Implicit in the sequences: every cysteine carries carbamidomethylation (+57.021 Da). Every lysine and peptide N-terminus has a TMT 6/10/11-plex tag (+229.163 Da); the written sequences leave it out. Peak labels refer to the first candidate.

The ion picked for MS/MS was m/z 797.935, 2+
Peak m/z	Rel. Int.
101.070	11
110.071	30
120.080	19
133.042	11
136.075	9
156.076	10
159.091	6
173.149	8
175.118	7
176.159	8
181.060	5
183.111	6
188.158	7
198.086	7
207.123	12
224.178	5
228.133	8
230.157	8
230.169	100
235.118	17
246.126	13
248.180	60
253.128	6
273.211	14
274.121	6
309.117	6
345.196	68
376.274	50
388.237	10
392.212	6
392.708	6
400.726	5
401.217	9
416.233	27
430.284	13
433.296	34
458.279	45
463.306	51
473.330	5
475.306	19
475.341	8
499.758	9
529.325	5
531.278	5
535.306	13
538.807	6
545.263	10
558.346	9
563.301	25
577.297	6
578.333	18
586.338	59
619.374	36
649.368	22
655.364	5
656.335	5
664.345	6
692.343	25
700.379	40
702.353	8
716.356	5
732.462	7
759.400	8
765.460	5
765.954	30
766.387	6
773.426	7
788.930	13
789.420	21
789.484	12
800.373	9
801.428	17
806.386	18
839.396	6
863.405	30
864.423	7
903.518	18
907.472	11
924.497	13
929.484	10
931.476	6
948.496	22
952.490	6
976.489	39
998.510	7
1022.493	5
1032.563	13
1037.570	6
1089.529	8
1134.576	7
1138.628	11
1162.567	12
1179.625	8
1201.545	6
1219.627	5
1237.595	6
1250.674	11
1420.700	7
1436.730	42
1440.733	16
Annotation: [(376.274, "y1"), (433.296, "y2"), (619.374, "y3"), (732.462, "y4"), (789.484, "y5"), (903.518, "y6"), (1032.563, "y7"), (1179.625, "y8"), (1250.674, "y9"), (345.196, "b1"), (416.233, "b2"), (563.301, "b3"), (692.343, "b4"), (806.386, "b5"), (863.405, "b6"), (976.489, "b7"), (1162.567, "b8"), (388.237, "a2"), (535.306, "a3"), (664.345, "a4"), (948.496, "a7"), (1134.576, "a8"), (788.930, "parent-H2O++"), (789.420, "parent-NH3++"), (120.080, "imm F"), (159.091, "imm W"), (230.169, "intact tag")]
Best hit: DAFENGLWGK (near certain, 99%)
Mods: only the fixed ones
Theoretical neutral mass: 1593.8557 Da
Backbone bonds with an ion: 9 of 9
Precursor neutral mass: 1593.855 Da
Stretches of unproven order: none

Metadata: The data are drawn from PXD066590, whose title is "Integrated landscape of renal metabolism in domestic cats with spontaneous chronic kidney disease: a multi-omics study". This one is from Felis catus. Recorded for this sample: material: kidney cortex. The proteins underwent trypsin digestion. Data acquired on Orbitrap Fusion Lumos.